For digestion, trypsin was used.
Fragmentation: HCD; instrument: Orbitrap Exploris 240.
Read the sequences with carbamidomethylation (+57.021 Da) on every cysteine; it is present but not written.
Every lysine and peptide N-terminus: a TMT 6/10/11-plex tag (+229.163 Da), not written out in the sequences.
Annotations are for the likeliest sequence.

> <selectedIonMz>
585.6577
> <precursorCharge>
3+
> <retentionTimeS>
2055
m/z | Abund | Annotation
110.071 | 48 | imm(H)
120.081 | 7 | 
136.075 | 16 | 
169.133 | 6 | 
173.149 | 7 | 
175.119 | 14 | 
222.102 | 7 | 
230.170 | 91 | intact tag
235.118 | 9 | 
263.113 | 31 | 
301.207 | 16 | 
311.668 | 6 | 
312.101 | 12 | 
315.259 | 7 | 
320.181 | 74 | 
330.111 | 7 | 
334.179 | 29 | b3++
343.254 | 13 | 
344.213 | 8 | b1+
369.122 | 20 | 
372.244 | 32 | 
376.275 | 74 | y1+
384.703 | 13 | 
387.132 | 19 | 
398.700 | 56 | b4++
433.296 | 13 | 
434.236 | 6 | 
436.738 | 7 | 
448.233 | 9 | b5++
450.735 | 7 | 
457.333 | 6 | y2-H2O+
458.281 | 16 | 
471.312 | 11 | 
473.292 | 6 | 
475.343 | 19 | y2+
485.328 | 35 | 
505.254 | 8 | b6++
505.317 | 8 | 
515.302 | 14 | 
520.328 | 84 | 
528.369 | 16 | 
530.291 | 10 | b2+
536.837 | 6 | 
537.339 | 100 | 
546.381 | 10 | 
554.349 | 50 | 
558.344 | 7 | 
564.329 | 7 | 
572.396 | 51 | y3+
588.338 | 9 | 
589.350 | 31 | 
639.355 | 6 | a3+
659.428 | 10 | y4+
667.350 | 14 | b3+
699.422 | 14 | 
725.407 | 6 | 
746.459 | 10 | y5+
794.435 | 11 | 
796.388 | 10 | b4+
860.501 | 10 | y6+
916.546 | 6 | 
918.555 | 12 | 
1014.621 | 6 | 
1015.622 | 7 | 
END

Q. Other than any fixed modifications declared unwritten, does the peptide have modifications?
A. No modifications to list.

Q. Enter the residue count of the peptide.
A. Peptide length = 11 residues.

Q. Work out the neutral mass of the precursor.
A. From (m/z − 1.00728) × 3 we get 1753.951 Da.

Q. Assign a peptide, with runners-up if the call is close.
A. NWHEVNSSPVK
Confidence: firm, 99%

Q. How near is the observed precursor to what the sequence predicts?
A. The error is -0.3 ppm relative to the theoretical m/z of 585.6578.